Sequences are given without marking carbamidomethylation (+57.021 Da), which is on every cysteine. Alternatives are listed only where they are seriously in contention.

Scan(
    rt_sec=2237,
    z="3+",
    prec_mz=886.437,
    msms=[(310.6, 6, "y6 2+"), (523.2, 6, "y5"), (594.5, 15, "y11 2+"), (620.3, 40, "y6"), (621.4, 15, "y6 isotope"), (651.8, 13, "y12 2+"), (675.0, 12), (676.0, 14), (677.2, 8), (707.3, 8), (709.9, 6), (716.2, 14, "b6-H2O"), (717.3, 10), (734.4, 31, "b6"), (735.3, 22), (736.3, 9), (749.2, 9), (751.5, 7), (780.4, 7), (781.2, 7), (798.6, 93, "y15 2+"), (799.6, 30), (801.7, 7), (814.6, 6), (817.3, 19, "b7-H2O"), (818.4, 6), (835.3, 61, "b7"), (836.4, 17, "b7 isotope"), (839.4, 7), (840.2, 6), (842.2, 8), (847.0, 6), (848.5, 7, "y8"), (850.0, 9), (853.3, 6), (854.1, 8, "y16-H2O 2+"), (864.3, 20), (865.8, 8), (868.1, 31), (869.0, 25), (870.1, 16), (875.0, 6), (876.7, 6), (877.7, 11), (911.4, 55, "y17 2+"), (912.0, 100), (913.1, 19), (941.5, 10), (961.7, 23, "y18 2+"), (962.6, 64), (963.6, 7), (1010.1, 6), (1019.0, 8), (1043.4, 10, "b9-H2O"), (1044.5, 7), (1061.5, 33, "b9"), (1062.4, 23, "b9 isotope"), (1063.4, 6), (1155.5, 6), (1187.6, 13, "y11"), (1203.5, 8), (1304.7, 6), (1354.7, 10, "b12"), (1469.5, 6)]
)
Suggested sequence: EQFDTLTPEPPVDPNQEVPPGPPR via the M+1 peak (fairly high, 90%)
PTMs: none
Chemical formula: C118H178N30O40
Monoisotopic mass: 2655.2817 Da
Matched intensity: 47%
Bonds covered: 8 of 23
Protein match: La-related protein 1 (LARP1, Q6PKG0)
Position in protein: 718-741
Species: Homo sapiens
Neutral mass: 2656.289 Da (M+1 peak)
Residues whose order the peaks leave open: E1-L6, P8-E9, P10-V12, P14-Q16, E17-V18, P20-R24

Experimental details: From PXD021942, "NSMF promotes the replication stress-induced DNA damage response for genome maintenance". Source organism: Homo sapiens. The sample: strain: HEK293T; material: cell lysate; extract: FLAG-M2 immunoprecipitation, in-gel digest. enzyme=trypsin. Instrument used: Orbitrap Fusion Lumos. Fragmentation used: CID. Low-resolution MS/MS; allow 0.5 m/z on fragment masses.